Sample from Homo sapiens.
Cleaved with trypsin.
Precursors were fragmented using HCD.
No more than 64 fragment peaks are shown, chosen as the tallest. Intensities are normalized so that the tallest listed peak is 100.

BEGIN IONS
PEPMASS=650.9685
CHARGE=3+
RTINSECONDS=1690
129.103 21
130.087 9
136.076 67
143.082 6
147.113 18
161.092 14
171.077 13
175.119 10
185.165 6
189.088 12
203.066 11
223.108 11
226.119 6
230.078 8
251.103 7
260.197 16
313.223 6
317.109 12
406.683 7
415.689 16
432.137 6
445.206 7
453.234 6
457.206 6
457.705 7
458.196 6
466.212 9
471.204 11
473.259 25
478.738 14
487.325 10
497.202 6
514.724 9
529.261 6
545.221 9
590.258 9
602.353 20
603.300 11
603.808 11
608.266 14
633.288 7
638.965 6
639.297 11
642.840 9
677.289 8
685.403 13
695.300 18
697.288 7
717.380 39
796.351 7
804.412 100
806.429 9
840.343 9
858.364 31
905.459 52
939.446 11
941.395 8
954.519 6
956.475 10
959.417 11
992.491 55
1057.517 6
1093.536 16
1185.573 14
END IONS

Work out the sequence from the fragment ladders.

The precursor's neutral mass is 1949.884 Da, given m/z 650.9685 and charge 3+.

y ladder, starting at 19.018 for water plus a proton, read from the C-terminus:
y1 147.113: +128.095 = K
y2 260.197: +113.084 = L/I
y4 487.325: +227.128 = a gap that may be A + R, or L/I + N, or Q + V (this step gives no order)
y5 602.353: +115.028 = D
y6 717.380: +115.027 = D
y7 804.412: +87.032 = S
y8 905.459: +101.047 = T
y9 992.491: +87.032 = S
y10 1093.536: +101.045 = T
MH+ minus the last y ion: 857.35 = a gap that this step does not resolve

With a proton (1.007) as the starting point, the b ladder from the N-terminus reads:
b2 203.066: +202.059 = a gap that may be A + M, or D + S (this step gives no order)
b3 317.109: +114.043 = N
b4 445.206: +128.097 = K
b5 608.266: +163.060 = Y
b6 695.300: +87.034 = S
b7 858.364: +163.064 = Y
b8 959.417: +101.053 = T

Reading, N- to C-terminus: (202.059 Da)NKYSYTSTSDD(227.128 Da)LK (unresolved stretches are given as masses). Mass does not tell L from I, so L stands for either.

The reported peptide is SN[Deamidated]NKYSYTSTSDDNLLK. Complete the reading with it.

202.059: SN[Deamidated], 202.059 by calculation
227.128: NL, 227.127 by calculation
Its calculated mass is 1949.885 Da, and the precursor gives 1949.884.

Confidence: 0.95
Fragment matches: y1-H2O+ = 129.103; y1-NH3+ = 130.087; Imm-Y = 136.076; y1+ = 147.113; int(TS-CO) = 161.092; int(TS-H2O) = 171.077; int(TS) = 189.088; b2+ = 203.066; b4++ = 223.108; int(N[Deamidated]N) = 230.078; int(YS) = 251.103; y2+ = 260.197; b3+ = 317.109; int(SDDN) = 432.137; b4+ = 445.206; y8++ = 453.234; b8-H2O++ = 471.204; y4+ = 487.325; b9-H2O++ = 514.724; b5-H2O+ = 590.258; y5+ = 602.353; b5+ = 608.266; b6-H2O+ = 677.289; b6+ = 695.300; y6+ = 717.380; y7+ = 804.412; b7+ = 858.364; y8+ = 905.459; b8-H2O+ = 941.395; b8+ = 959.417; y9+ = 992.491; y10+ = 1093.536